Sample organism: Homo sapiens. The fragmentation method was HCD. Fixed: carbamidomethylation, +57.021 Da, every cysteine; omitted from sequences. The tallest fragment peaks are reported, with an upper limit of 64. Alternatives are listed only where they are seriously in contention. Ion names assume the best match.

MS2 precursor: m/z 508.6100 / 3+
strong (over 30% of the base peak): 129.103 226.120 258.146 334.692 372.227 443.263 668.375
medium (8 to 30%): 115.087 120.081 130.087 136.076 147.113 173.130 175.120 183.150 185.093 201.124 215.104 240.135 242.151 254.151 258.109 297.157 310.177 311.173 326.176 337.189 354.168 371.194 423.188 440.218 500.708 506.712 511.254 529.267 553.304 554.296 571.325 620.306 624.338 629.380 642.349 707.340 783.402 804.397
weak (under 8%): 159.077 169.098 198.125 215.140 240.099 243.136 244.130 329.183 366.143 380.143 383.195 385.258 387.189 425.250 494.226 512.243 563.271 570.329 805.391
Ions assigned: 129.103 y1-18, 130.087 y1-17, 147.113 y1, 159.077 b2, 169.098 internal-AP, 173.130 internal-SL-28, 198.125 internal-PQ-28, 201.124 internal-SL, 215.104 internal-VD, 215.140 internal-EL-28, 226.120 internal-PQ, 240.099 internal-QE-18, 242.151 internal-LQ, 243.136 internal-EL, 254.151 b3-18, 258.109 internal-QE, 258.146 y2-17, 297.157 internal-PQA, 311.173 internal-SLQ-18, 326.176 y6-17^2, 329.183 internal-SLQ, 334.692 y6^2, 371.194 internal-LQE, 372.227 y3, 383.195 b4-17, 425.250 y4-18, 440.218 internal-VDPQ, 443.263 y4, 511.254 b5-18, 512.243 b5-17, 529.267 b5, 554.296 y5-17, 571.325 y5, 624.338 b6-18, 642.349 b6, 668.375 y6, 783.402 y7
Match: ASLQELVDPQAPQK [very high]
Elemental formula: C66H110N18O23 | Precursor error: +5.9 ppm | Bonds covered: 9 of 13 | From protein: tRNA (guanine-N(7)-)-methyltransferase non-catalytic subunit WDR4 (WDR4, P57081) | Residues: 230-243 | Precursor neutral mass: 1522.808 Da | Order taken from the database: A1-S2, L3-E5, P12-Q13